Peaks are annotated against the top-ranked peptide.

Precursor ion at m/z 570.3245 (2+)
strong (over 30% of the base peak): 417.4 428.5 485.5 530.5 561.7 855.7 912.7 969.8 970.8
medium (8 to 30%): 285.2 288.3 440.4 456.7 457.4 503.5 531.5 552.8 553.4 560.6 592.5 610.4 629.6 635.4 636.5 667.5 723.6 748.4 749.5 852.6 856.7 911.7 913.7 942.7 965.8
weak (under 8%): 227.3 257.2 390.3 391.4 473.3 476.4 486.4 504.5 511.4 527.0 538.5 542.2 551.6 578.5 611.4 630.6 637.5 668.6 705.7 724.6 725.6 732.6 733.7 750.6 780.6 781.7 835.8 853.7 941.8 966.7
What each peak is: 485.5 [y9++] | 561.7 [p-H2O++] | 855.7 [y7+] | 969.8 [y9+] | 530.5 [y4+] | 428.5 [y7++] | 912.7 [y8+] | 970.8 [y9+ 13C] | 417.4 [y3+] | 856.7 [y7+ 13C] | 610.4 [b7+] | 852.6 [b9+] | 723.6 [b8+] | 913.7 [y8+ 13C] | 629.6 [y5+] | 531.5 [y4+ 13C] | 288.3 [y2+] | 592.5 [b7-H2O+] | 965.8 [b10+] | 285.2 [b4+] | 724.6 [b8+ 13C] | 705.7 [b8-H2O+] | 511.4 [b6+] | 630.6 [y5+ 13C] | 611.4 [b7+ 13C] | 853.7 [b9+ 13C] | 966.7 [b10+ 13C]
Call: GLGGPEVLELR [99%]
PTMs: none | Backbone bonds with an ion: 8 of 10

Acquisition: The sample material stems from Selaginella moellendorffii. Sample conditions: run type: fraction series; material: green tissue; extract: native protein extract, size exclusion chromatography; fraction: SEC fraction 23. The proteins underwent trypsin digestion. Spectra were acquired on Orbitrap Fusion Lumos. Fragment m/z values are accurate only to about 0.5.